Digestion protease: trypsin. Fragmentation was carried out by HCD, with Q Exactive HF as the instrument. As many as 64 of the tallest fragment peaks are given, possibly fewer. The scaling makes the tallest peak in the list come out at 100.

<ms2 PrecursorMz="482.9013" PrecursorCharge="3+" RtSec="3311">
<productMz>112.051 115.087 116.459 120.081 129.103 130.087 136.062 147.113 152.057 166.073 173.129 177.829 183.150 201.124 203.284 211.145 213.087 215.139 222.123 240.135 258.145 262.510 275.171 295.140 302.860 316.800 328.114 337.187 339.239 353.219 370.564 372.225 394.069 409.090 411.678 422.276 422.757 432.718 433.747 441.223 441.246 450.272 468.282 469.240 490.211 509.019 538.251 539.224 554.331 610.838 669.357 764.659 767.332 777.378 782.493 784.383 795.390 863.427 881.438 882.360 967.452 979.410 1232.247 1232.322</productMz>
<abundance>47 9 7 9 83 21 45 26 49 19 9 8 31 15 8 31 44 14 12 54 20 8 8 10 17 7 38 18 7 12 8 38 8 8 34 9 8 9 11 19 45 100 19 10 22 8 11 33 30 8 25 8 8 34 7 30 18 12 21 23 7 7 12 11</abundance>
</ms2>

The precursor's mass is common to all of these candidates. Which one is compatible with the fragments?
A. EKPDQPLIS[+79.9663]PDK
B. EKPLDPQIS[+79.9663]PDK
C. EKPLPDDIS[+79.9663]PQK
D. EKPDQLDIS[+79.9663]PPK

C (EKPLPDDIS[+79.9663]PQK). How many b and y ions match? 2 for A, 6 for B, 11 for C and 2 for D.

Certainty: 0.99
Interpreted peaks: 147.113 [y1]; 275.171 [y2]; 372.225 [y3]; 539.224 [y4]; 767.332 [y6]; 882.360 [y7]; 979.410 [y8]; 490.211 [y8++]; 258.145 [b2]; 468.282 [b4]; 795.390 [b7]; 129.103 [y1-H2O]; 130.087 [y1-NH3]; 441.246 [y4-H3PO4]; 554.331 [y5-H3PO4]; 669.357 [y6-H3PO4]; 784.383 [y7-H3PO4]; 881.438 [y8-H3PO4]; 441.223 [y8-H3PO4++]; 240.135 [b2-H2O]; 337.187 [b3-H2O]; 450.272 [b4-H2O]; 777.378 [b7-H2O]; 183.150 [int. PL-CO]; 211.145 [int. PL]; 213.087 [int. PD]; 328.114 [int. PDD]; 339.239 [int. KPL]; 538.251 [int. PLPDD]